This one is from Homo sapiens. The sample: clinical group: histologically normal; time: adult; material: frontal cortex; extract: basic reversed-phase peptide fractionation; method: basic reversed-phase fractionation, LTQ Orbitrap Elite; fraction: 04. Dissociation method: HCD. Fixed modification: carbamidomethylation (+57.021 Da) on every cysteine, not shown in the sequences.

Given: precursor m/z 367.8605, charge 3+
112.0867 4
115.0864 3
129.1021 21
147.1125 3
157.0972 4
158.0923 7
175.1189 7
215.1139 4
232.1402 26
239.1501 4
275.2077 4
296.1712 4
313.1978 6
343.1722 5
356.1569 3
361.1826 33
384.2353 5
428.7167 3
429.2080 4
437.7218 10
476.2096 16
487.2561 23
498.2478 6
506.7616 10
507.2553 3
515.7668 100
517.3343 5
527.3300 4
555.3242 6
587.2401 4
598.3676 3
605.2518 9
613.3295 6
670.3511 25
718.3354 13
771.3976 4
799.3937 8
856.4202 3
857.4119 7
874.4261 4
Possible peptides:
- AGVRLEDEGR (99%)
PTMs: none | Explained intensity: 78% | Cleavages seen: 9 of 9 | From protein: Hyaluronan and proteoglycan link protein 2 (HAPLN2, Q9GZV7) | Residues whose order the peaks leave open: none
Assignments: y9++ 515.7668, y3 361.1826, y2 232.1402, y8++ 487.2561, internal GV-CO 129.1021, y4 476.2096, y6 718.3354, y9-H2O++ 506.7616, y7++ 437.7218, y5 605.2518, y7-NH3 857.4119, y1-NH3 158.0923, y1 175.1189, internal GVR 313.1978, y3-H2O 343.1722, b4 384.2353, y7-NH3++ 429.2080, internal GV 157.0972, imm. R-NH3 112.0867, y5-H2O 587.2401, y2-NH3 215.1139, y7-H2O 856.4202, y7-H2O++ 428.7167, y9-NH3++ 507.2553